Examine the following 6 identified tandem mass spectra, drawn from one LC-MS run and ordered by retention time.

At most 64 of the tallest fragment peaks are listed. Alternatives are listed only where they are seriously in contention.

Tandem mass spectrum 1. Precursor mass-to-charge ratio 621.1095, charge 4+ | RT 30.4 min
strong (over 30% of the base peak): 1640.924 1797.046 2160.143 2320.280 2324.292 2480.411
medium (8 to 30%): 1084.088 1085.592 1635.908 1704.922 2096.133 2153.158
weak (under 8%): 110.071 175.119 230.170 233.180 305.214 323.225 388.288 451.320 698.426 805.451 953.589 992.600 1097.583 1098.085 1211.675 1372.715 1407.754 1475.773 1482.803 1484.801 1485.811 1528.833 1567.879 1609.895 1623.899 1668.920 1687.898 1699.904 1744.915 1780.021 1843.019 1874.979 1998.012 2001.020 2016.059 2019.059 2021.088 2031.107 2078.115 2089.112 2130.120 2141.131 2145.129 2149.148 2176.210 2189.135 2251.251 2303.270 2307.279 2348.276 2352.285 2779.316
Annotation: 451.320 is y1 +K[TMTpro]; 1528.833 is y7; 1744.915 is y9 +TD; 953.589 is b3 +[TMTpro]-K[TMTpro]TD; 1211.675 is b5 +EE; 2031.107 is b9; 305.214 is whole tag
Candidate: [TMTpro]-K[TMTpro]TDEEEEK[TMTpro]EK[TMTpro] (strong)
PTMs: a TMTpro tag on the N-terminus, a TMTpro tag on K1, a TMTpro tag on K8 and a TMTpro tag on K10
Bonds covered: 4 of 9
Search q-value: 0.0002
Measured neutral mass: 2480.409 Da

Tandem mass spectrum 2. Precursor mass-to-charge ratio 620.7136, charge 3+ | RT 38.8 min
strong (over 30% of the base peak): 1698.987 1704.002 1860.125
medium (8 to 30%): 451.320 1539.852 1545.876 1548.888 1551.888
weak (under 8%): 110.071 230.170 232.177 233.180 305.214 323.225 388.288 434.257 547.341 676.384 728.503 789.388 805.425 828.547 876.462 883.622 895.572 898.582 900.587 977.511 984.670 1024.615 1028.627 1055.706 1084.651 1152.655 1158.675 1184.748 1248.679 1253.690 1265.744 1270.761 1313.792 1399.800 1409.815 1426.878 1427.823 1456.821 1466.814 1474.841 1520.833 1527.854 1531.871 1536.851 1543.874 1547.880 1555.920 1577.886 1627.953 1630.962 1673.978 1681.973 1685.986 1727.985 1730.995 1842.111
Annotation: 451.320 is y1 +K[TMTpro]; 883.622 is y2 +K[TMTpro]; 984.670 is y3 +T; 1055.706 is y4 +A; 1184.748 is y5 +E; 1313.792 is y6 +E; 1426.878 is y7 +I; 434.257 is b1 +[TMTpro]-E; 547.341 is b2 +I; 676.384 is b3 +E; 805.425 is b4 +E; 876.462 is b5 +A; 977.511 is b6 +T; 1409.815 is b7 +K[TMTpro]; 1860.125 is prec; 305.214 is whole tag
Candidate: [TMTpro]-EIEEATK[TMTpro]K[TMTpro] (strong)
PTMs: a TMTpro tag on the N-terminus, a TMTpro tag on K7 and a TMTpro tag on K8
Bonds covered: 7 of 7
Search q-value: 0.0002
Measured neutral mass: 1859.119 Da

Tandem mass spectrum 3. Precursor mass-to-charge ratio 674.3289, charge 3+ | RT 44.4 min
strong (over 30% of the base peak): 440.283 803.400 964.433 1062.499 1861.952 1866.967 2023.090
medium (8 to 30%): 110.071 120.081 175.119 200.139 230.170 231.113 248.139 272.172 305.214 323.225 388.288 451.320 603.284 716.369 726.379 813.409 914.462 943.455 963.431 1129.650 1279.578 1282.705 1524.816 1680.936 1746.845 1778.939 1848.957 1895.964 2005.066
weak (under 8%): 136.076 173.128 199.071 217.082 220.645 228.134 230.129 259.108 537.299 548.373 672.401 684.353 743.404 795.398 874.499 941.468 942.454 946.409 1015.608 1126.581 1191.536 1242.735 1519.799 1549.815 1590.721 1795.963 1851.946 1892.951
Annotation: 175.119 is y1 +R; 603.284 is y5; 716.369 is y6 +L; 803.400 is y7 +S; 963.431 is y8 +C[Carbamidomethyl]; 1062.499 is y9 +V; 1191.536 is y10 +E; 743.404 is b3 +[TMTpro]-QFY; 946.409 is y8-NH3; 726.379 is b3-NH3; 813.409 is b4-NH3; 941.468 is b5-H2O; 942.454 is b5-NH3; 120.081 is immonium F; 136.076 is immonium Y; 305.214 is whole tag
Candidate: [TMTpro]-QFYSEVC[Carbamidomethyl]SLGQQDR (very strong)
PTMs: a TMTpro tag on the N-terminus and carbamidomethylation on C7
Bonds covered: 8 of 13
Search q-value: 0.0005
Measured neutral mass: 2019.965 Da

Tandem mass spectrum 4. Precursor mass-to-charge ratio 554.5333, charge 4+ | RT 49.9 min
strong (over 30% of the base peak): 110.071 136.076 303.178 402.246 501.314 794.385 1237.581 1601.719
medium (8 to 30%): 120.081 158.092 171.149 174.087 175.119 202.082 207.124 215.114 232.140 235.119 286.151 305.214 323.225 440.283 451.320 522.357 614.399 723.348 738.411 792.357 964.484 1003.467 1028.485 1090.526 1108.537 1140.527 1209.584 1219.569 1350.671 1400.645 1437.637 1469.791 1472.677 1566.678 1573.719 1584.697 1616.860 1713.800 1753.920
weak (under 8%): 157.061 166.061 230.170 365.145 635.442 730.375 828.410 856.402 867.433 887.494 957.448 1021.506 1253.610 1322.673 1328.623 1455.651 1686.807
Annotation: 175.119 is y1 +R; 232.140 is y2 +G; 303.178 is y3 +A; 402.246 is y4 +V; 501.314 is y5 +V; 614.399 is y6 +I; 887.494 is y9 +GSE; 1328.623 is b8; 1472.677 is b10 +GS; 1601.719 is b11 +E; 158.092 is y1-NH3; 215.114 is y2-NH3; 286.151 is y3-NH3; 1455.651 is b10-NH3; 1584.697 is b11-NH3; 792.357 is b11-H2O++; 1573.719 is a11; 207.124 is int PH-CO; 235.119 is int PH; 110.071 is immonium H; 120.081 is immonium F; 136.076 is immonium Y; 305.214 is whole tag
Candidate: [TMTpro]-NSYPHFYDGSEIVVAGR (very strong)
PTMs: a TMTpro tag on the N-terminus
Bonds covered: 8 of 16
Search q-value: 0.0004
Measured neutral mass: 2214.104 Da

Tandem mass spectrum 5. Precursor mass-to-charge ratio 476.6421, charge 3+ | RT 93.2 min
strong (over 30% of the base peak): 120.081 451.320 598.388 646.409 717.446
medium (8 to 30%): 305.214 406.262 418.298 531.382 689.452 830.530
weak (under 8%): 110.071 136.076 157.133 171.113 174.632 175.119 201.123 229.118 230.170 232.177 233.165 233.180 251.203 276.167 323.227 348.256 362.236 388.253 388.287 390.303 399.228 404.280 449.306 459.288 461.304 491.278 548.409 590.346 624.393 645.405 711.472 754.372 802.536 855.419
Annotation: 451.320 is y1 +K[TMTpro]; 598.388 is y2 +F; 711.472 is y3 +I; 418.298 is b1 +[TMTpro]-I; 531.382 is b2 +L; 646.409 is b3 +D; 717.446 is b4 +A; 830.530 is b5 +I; 390.303 is a1; 689.452 is a4; 802.536 is a5; 201.123 is int LD-CO; 229.118 is int LD; 120.081 is immonium F; 305.214 is whole tag
Candidate: [TMTpro]-ILDAIFK[TMTpro] (very strong)
PTMs: a TMTpro tag on the N-terminus and a TMTpro tag on K7
Bonds covered: 6 of 6
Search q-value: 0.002
Measured neutral mass: 1426.904 Da

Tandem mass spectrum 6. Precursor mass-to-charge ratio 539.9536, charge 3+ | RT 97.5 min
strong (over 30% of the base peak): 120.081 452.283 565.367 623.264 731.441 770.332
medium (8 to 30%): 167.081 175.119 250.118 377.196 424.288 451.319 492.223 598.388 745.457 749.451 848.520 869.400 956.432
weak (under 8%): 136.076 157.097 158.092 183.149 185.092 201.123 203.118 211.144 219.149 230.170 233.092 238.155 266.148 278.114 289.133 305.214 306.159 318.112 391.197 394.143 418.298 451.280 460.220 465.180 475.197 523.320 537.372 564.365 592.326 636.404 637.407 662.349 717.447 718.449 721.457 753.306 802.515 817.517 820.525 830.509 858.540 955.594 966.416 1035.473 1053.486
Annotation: 175.119 is y1 +R; 306.159 is y2 +M; 377.196 is y3 +A; 492.223 is y4 +D; 623.264 is y5 +M; 770.332 is y6 +F; 869.400 is y7 +V; 956.432 is y8 +S; 1053.486 is y9 +P; 452.283 is b1 +[TMTpro]-F; 565.367 is b2 +L; 749.451 is b4 +PS; 848.520 is b5 +V; 158.092 is y1-NH3; 289.133 is y2-NH3; 475.197 is y4-NH3; 753.306 is y6-NH3; 1035.473 is y9-H2O; 731.441 is b4-H2O; 830.509 is b5-H2O; 424.288 is a1; 537.372 is a2; 721.457 is a4; 820.525 is a5; 157.097 is int PS-CO; 167.081 is int PS-H2O; 183.149 is int LP-CO; 185.092 is int PS; 211.144 is int LP; 318.112 is int MDA; 394.143 is int FMD; 465.180 is int FMDA; 120.081 is immonium F; 305.214 is whole tag
Candidate: [TMTpro]-FLPSVFMDAMR (very strong)
PTMs: a TMTpro tag on the N-terminus
Bonds covered: 10 of 10
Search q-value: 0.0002
Measured neutral mass: 1616.839 Da

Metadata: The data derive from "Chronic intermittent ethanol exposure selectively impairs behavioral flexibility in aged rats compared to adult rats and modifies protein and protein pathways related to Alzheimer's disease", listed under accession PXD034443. Sample species: Rattus norvegicus. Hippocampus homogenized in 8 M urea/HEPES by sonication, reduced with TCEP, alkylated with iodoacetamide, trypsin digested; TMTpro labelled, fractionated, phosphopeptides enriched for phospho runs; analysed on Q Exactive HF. The sample: material: hippocampus; time: young adult (8 weeks old at start); tmt mix: ethanol gavage and water gavage rats; fraction: 23. The proteins underwent trypsin digestion. Data were collected on Q Exactive HF.